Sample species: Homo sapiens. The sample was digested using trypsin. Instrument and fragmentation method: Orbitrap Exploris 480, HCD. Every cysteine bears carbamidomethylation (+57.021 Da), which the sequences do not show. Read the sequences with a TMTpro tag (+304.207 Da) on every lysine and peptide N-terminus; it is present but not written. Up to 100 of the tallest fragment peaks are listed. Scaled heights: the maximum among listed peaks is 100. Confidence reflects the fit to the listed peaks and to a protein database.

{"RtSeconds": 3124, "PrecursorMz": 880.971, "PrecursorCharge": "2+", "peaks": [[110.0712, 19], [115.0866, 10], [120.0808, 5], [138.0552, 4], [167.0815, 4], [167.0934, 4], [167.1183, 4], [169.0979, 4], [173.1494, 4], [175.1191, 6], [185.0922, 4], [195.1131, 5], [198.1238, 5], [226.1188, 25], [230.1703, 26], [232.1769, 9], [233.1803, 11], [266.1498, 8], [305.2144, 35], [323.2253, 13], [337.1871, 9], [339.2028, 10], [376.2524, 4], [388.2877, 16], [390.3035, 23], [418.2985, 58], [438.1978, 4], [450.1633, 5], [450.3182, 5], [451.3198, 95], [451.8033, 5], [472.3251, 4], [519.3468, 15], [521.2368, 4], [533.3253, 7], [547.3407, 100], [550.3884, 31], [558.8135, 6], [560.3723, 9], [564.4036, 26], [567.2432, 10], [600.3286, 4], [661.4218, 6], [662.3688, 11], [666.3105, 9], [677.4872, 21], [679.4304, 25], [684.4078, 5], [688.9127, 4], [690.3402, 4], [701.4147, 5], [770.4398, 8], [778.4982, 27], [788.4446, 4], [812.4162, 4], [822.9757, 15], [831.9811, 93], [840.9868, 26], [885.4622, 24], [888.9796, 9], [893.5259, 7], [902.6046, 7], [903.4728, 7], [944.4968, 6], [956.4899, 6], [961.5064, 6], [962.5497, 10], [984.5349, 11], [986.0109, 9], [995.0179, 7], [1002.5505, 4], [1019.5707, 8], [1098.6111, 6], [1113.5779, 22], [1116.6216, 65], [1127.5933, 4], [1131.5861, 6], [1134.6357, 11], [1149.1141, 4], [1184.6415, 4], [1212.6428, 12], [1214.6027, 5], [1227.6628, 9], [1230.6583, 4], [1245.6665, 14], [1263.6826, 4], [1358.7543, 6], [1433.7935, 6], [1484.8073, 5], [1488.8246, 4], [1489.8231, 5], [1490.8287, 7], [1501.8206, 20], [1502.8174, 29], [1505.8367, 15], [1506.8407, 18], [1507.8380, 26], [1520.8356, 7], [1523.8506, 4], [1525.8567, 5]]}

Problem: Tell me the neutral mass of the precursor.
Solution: It is 1759.927 Da, since (m/z − 1.00728) × 2 gives that value.

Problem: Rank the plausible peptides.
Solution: LEPGS[Phospho]DVEVK
Match confidence: firm

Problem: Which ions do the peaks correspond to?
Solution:
  451.3198 y1
  550.3884 y2
  679.4304 y3
  778.4982 y4
  893.5259 y5
  1214.6027 y8
  418.2985 b1
  547.3407 b2
  701.4147 b4
  661.4218 y3-H2O
  962.5497 y6-H3PO4
  1019.5707 y7-H3PO4
  1116.6216 y8-H3PO4
  558.8135 y8-H3PO4 2+
  1245.6665 y9-H3PO4
  770.4398 b5-H3PO4
  885.4622 b6-H3PO4
  984.5349 b7-H3PO4
  1113.5779 b8-H3PO4
  1212.6428 b9-H3PO4
  390.3035 a1
  519.3468 a2
  831.9811 precursor-H3PO4 2+
  305.2144 whole tag